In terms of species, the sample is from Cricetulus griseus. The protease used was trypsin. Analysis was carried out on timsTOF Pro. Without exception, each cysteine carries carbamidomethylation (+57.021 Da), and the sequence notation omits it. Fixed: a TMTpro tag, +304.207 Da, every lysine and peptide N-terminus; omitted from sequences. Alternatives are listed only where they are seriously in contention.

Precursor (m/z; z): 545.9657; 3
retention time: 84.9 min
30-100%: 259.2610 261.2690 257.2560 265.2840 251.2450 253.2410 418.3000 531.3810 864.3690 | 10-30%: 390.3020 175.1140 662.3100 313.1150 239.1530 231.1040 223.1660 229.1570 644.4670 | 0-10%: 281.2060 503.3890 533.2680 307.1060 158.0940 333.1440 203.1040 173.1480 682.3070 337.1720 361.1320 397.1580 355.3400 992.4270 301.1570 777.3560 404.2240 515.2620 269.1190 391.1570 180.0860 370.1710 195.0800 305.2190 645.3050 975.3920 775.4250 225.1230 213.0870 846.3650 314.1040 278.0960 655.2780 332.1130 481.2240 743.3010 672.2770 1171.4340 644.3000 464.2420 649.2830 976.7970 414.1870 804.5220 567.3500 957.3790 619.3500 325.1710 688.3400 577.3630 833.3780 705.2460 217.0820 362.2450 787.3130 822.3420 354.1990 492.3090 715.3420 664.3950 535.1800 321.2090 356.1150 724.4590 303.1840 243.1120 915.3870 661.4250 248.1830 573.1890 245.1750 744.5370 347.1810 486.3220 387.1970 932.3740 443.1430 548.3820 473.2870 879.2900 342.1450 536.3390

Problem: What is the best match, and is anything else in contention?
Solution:
- ILIQSDEETQR - 0.99

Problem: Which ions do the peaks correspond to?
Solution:
m/z 418.30: b1
m/z 531.38: b2
m/z 864.37: y7
m/z 390.30: a1
m/z 662.31: y5
m/z 644.47: b3
m/z 503.39: a2
m/z 533.27: y4
m/z 158.09: y1-NH3
m/z 992.43: y8
m/z 404.22: y3
m/z 515.26: y4-H2O
m/z 975.39: y8-NH3
m/z 846.37: y7-H2O
m/z 644.30: y5-H2O
m/z 387.20: y3-NH3

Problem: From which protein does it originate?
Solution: Uracil phosphoribosyltransferase homolog (Uprt, A0A8C2LBP5), residues 204 to 214 (not unique: other genes encoding it, 1).

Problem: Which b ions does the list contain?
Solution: b1, b2 and b3.

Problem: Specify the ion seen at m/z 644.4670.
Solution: The peak at m/z 644.4670 is assigned to b3, which represents the first 3 residues (ILI), charge 1+.

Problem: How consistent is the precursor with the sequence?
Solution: Computed m/z 545.9673, giving -2.9 ppm error.